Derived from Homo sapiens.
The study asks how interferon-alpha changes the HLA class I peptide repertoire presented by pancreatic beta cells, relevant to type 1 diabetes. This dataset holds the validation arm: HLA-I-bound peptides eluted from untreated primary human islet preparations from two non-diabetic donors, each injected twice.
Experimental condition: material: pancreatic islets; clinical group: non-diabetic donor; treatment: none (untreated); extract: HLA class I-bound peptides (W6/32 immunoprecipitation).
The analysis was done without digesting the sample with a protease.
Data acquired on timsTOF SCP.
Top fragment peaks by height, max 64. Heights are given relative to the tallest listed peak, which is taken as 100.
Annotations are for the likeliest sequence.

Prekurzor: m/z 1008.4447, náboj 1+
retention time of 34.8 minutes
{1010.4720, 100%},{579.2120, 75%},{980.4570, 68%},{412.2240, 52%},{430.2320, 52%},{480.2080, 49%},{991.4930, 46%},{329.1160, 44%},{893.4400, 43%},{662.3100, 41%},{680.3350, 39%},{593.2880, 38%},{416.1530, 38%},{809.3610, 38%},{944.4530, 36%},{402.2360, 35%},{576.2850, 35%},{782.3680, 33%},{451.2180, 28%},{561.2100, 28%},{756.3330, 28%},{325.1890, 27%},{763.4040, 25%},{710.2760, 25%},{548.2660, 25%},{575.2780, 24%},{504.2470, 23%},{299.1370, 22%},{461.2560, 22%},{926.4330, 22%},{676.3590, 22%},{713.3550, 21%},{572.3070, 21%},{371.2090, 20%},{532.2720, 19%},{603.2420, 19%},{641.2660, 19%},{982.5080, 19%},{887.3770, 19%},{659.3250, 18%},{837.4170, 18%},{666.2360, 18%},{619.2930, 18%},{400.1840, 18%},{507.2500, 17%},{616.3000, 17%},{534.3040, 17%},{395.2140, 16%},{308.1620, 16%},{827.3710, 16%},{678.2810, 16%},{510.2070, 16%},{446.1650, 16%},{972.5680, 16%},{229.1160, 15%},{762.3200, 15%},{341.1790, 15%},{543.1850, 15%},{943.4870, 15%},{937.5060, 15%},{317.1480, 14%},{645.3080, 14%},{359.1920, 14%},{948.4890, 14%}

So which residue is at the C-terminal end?
Y = tyrosine.

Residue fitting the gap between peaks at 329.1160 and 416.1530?
It works out to 87.0370, which fits serine (S) (residue mass 87.0320).

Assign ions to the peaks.
579.2120 is y(4), 412.2240 is b(5)-H2O, 430.2320 is b(5), 329.1160 is y(2), 662.3100 is b(7)-H2O, 680.3350 is b(7), 593.2880 is b(6), 416.1530 is y(3), 809.3610 is b(8)-H2O, 944.4530 is precursor-CH4SO, 402.2360 is a(5), 451.2180 is int. SSIY, 561.2100 is y(4)-H2O, 575.2780 is b(6)-H2O, 299.1370 is b(4)-H2O, 827.3710 is b(8), 317.1480 is b(4), 359.1920 is int. ASSI

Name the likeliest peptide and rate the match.
AASSIYSM[Oxidation]Y
Confidence: 0.99